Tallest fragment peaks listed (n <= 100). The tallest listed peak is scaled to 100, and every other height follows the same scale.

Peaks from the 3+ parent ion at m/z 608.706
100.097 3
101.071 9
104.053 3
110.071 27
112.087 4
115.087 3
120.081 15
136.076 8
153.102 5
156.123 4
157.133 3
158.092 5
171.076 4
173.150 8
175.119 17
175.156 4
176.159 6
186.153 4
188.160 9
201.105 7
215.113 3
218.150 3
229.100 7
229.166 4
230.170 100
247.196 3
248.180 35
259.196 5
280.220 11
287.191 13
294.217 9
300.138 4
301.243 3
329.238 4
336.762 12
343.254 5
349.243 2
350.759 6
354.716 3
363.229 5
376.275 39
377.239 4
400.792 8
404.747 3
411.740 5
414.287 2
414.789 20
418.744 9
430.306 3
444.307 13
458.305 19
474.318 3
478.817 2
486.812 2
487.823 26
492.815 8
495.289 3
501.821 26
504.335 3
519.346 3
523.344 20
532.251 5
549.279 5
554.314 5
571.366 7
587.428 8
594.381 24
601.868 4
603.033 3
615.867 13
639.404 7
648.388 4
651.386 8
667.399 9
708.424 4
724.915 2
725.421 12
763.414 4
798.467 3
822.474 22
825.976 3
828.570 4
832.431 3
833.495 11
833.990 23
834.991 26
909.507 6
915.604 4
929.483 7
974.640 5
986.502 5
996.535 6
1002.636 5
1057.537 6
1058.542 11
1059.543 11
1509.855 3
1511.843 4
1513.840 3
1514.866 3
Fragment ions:
ion	m/z
y1	376.275
y2	523.344
y3	594.381
y4	725.421
y5	822.474
y5 2+	411.740
y6	909.507
y7	996.535
b1	587.428
b1 2+	294.217
b2 2+	350.759
b3	828.570
b3 2+	414.789
b4	915.604
b4 2+	458.305
b5	1002.636
b5 2+	501.821
b7 2+	615.867
b8 2+	651.386
b9 2+	724.915
b5-H2O 2+	492.815
a5	974.640
parent-NH3 3+	603.033
int. PMA	300.138
Imm-Q	101.071
Imm-M	104.053
Imm-F	120.081
whole tag	230.170
Peptide call: (tmt)-K(tmt)IQSSPMAFK(tmt) (0.99)
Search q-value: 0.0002
Protein's organism: Oreochromis niloticus
Observed mass: 1823.096 Da
Stretches of unproven order: none

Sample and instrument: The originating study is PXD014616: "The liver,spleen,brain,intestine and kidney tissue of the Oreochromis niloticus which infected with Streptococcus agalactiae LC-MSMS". The sample was prepared from Oreochromis niloticus niloticus. Recorded for this sample: fraction: 10. The proteins underwent trypsin digestion. The peptide ions were fragmented by HCD; the mass spectrometer was Q Exactive.